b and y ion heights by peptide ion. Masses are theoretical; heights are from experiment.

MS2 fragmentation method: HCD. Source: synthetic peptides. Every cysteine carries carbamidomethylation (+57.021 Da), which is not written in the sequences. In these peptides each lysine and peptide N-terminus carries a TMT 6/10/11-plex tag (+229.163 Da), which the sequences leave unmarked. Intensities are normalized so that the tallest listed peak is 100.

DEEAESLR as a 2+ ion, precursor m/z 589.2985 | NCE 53
175.119	100	y1
288.203	11	y2
345.197	39	b1
375.235	25	y3
474.240	40	b2
504.278	4	y4
603.282	74	b3
674.319	36	b4
704.357	5	y6
803.362	16	b5
833.400	9	y7
890.394	2	b6

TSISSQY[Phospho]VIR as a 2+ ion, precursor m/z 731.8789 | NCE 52
175.119	100	y1
288.203	12	y2
331.218	31	b1
387.271	6	y3
418.250	54	b2
531.334	29	b3
618.366	25	b4
705.398	14	b5
833.457	11	b6
932.424	2	y7

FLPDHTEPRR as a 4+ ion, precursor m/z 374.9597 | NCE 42
166.114	1	y2 2+
175.119	97	y1
214.640	45	y3 2+
329.685	6	y5 2+
331.220	1	y2
377.239	100	b1
398.215	10	y6 2+
420.234	2	b5 2+
428.273	9	y3
455.728	2	y7 2+
490.323	31	b2
504.254	1	y8 2+
557.315	2	y4
658.363	3	y5
702.402	13	b4

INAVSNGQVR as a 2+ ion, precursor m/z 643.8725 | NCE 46
175.119	73	y1
343.254	33	b1
457.297	66	b2
459.267	11	y4
528.334	100	b3
573.310	14	y5
627.403	39	b4
660.342	12	y6
714.435	26	b5
759.411	14	y7
828.478	16	b6
885.499	21	b7
944.491	39	y9

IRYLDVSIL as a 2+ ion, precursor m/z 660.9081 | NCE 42
132.102	4	y1
245.186	3	y2
343.254	3	b1
388.255	3	b4 2+
445.768	100	b5 2+
495.303	10	b6 2+
499.355	3	b2
538.819	19	b7 2+
595.361	2	b8 2+
662.419	1	b3
775.503	2	b4
890.530	21	b5
989.598	3	b6
1076.630	7	b7

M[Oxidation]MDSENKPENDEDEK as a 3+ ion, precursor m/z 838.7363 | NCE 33
376.276	17	y1
505.318	43	y2
508.246	2	b2
602.780	4	y8 2+
620.345	8	y3
623.273	16	b3
655.828	24	b7 2+
710.305	1	b4
749.388	21	y4
768.876	9	b9 2+
781.409	8	y9 2+
825.897	3	b10 2+
838.431	100	y10 2+
864.415	6	y5
883.411	15	b11 2+
902.952	2	y11 2+
946.468	33	y12 2+
947.932	2	b12 2+
953.391	2	b6
978.458	9	y6
1003.981	5	y13 2+
1005.445	12	b13 2+
1069.967	3	b14 2+
1204.553	18	y8